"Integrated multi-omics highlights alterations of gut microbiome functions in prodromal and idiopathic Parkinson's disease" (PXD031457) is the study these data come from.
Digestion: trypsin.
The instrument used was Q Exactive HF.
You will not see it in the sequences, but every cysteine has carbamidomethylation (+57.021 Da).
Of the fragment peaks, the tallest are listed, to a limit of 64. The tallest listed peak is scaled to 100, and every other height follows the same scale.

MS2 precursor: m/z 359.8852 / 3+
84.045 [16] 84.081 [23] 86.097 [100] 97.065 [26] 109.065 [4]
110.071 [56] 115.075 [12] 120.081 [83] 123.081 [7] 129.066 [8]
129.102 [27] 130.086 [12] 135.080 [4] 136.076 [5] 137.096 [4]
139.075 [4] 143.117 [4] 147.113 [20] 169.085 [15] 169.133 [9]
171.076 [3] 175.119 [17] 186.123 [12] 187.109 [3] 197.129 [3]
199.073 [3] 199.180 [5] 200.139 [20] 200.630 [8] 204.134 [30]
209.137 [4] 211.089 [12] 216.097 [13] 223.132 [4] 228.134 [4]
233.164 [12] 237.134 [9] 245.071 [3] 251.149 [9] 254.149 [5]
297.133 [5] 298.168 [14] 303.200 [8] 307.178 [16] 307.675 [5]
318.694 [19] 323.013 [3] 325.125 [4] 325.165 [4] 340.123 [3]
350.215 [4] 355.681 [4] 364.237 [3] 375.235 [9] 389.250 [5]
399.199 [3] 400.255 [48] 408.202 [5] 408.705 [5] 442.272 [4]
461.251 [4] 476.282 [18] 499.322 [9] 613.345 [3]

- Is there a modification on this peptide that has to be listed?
  No.

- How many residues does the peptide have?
  The peptide has 10 residues.

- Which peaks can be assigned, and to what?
  147.113	y1
204.134	y2
303.200	y3
400.255	y4
200.630	y4++
499.322	y5
318.694	y6++
375.235	y7++
216.097	b2
129.102	y1-H2O
130.086	y1-NH3
186.123	y2-H2O
187.109	y2-NH3
199.073	b2-NH3
169.133	int VP-CO
197.129	int VP
200.139	int NI-CO
209.137	int HV-CO
228.134	int NI
237.134	int HV
251.149	int IH
254.149	int PVG
350.215	int IHV
84.081	Imm-K-NH3
86.097	Imm-L/I
110.071	Imm-H

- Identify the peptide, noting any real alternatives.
  TNIIHVPVGK
Probability: 0.99

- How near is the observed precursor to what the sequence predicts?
  The deviation from the calculated m/z of 359.8854 is -0.4 ppm.

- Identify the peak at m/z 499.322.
  The signal at m/z 499.322 is annotated y5: the last 5 residues (VPVGK), charge 1+.

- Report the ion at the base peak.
  Peak at m/z 86.097, assigned Imm-L/I: the immonium ion of leucine or isoleucine.

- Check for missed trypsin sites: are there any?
  No, none.